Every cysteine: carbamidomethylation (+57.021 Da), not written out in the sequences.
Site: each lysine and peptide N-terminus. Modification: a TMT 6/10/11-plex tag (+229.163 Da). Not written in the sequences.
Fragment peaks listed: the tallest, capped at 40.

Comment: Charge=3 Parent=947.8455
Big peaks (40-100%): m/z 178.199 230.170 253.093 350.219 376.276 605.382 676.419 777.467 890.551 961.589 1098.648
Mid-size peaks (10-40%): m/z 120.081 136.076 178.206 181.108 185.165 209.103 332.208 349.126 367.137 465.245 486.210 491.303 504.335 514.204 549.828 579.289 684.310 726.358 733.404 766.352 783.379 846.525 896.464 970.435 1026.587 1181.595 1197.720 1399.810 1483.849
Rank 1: HDNFGIVEGLMTTVHAITATQK
How sure: 0.90
Other candidates: -
Formula: C120[13C]8H207N31[15N]2O37S; Calculated mass: 2840.5260 Da; Precursor error: -4.0 ppm; Share of listed intensity explained: 58%; Neutral mass: 2840.515 Da; Cleavage: one end was not made by the enzyme; Stretches of unproven order: H1-M11
Interpreted peaks: 961.589 is y7 | 777.467 is y5 | 890.551 is y6 | 1098.648 is y8 | 376.276 is y1 | 676.419 is y4 | 230.170 is intact tag | 605.382 is y3 | 504.335 is y2 | 209.103 is int HA | 181.108 is int HA-CO | 1399.810 is y11 | 1197.720 is y9 | 549.828 is y8 2+ | 120.081 is Imm-F

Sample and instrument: The sample under study is from Mus musculus. Recorded for this sample: run type: fraction series; material: liver; genotype: Hlcs floxed; time: 24 h fasted; tmt mix: eGFP-injected control and iCre-injected Hlcs liver knockout; fraction: 23. Digestion of the proteins employed trypsin. Note that the data were acquired on Orbitrap Fusion Lumos with HCD fragmentation.